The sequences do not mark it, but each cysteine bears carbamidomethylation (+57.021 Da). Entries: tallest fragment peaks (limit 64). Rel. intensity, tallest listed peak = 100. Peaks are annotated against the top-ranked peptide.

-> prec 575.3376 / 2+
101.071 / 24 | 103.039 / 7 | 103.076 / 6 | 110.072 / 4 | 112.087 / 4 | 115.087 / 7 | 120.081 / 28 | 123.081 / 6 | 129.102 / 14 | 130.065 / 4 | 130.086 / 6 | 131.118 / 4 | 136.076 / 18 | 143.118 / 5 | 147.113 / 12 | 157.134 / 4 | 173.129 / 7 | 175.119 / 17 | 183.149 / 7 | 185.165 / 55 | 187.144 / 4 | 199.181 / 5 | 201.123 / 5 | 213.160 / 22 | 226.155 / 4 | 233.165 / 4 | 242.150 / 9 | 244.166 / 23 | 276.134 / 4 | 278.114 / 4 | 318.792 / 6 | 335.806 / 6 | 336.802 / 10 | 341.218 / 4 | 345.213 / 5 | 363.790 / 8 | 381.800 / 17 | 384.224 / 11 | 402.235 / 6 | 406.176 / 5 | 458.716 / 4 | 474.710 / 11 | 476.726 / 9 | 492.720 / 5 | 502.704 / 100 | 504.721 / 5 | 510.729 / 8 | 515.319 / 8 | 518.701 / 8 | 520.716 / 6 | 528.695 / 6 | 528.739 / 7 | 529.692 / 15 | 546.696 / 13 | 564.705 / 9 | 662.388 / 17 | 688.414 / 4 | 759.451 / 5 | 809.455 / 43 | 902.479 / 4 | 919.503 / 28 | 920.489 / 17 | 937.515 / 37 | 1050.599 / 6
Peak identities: {"imm(Q)": 101.071, "imm(F)": 120.081, "y1-H2O": 129.102, "y1-NH3": 130.086, "y1": 147.113, "a2": 185.165, "b2": 213.160, "y2-H2O": 226.155, "LQ internal": 242.150, "y2": 244.166, "QF internal": 276.134, "b3": 341.218, "y3": 345.213, "y4-H2O": 384.224, "y4": 402.235, "y5": 515.319, "y6": 662.388, "y7": 809.455, "y8-H2O": 919.503, "y8-NH3": 920.489, "y8": 937.515, "y9": 1050.599}
Proposed sequence: VLQFFLGTPK, high
Modified residues: none | Molecular formula: C57H88N12O13 | Precursor error: +1.1 ppm | Matched intensity: 50% | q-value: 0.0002 | Protein: Endoplasmic reticulum transmembrane helix translocase (ATP13A1, Q9HD20) | Measured neutral mass: 1148.661 Da

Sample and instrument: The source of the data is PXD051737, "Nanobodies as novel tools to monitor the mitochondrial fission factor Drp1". The biological material was derived from Homo sapiens. Recorded for this sample: strain: HEK293; material: cell lysate pull-down (bound fraction); extract: nanotrap immunoprecipitation. The peptides come from proteins digested with trypsin. MS/MS acquired on Q Exactive HF. Where isotope peaks gave a fragment's charge, it was converted to its singly charged m/z.